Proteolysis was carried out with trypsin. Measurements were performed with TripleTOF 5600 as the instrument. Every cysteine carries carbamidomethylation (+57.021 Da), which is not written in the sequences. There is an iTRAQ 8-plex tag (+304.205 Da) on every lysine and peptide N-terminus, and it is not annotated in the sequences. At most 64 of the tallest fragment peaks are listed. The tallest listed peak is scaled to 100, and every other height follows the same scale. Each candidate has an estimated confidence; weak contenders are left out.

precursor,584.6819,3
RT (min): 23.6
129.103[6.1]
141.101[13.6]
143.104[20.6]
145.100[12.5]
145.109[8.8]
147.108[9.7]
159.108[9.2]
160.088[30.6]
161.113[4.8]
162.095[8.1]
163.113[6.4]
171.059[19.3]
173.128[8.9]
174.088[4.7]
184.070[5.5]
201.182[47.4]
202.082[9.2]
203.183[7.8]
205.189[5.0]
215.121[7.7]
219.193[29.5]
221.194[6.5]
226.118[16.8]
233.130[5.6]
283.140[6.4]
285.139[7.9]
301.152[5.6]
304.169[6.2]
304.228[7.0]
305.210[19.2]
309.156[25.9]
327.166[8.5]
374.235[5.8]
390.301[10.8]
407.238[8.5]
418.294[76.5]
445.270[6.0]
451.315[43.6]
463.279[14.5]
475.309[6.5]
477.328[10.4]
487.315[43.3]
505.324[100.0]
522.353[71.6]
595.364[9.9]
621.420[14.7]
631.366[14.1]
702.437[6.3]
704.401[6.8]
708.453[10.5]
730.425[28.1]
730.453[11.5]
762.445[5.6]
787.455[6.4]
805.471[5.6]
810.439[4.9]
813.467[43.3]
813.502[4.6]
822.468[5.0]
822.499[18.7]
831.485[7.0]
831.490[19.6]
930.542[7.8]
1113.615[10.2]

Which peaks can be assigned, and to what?
y1: 451.32
y2: 522.35
y3: 621.42
y4: 708.45
y5: 822.50
b1: 418.29
b2: 505.32
b4: 730.43
b5: 831.49
b6: 930.54
y5-NH3: 805.47
b2-H2O: 487.32
b5-H2O: 813.47
b8-H2O: 1113.62
a1: 390.30
a2: 477.33
a4: 702.44
int. NS-CO: 174.09
int. NS-H2O: 184.07
int. NS: 202.08
int. PQ: 226.12
int. PQT-H2O: 309.16
int. PQT: 327.17
intact tag: 305.21

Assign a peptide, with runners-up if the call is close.
LSPQTVNSVAK
Chance of being right: 99%

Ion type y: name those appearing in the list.
y1, y2, y3, y4 and y5.

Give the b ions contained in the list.
b1, b2, b4, b5 and b6.

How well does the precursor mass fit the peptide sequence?
-9.3 ppm, based on a calculated m/z of 584.6874.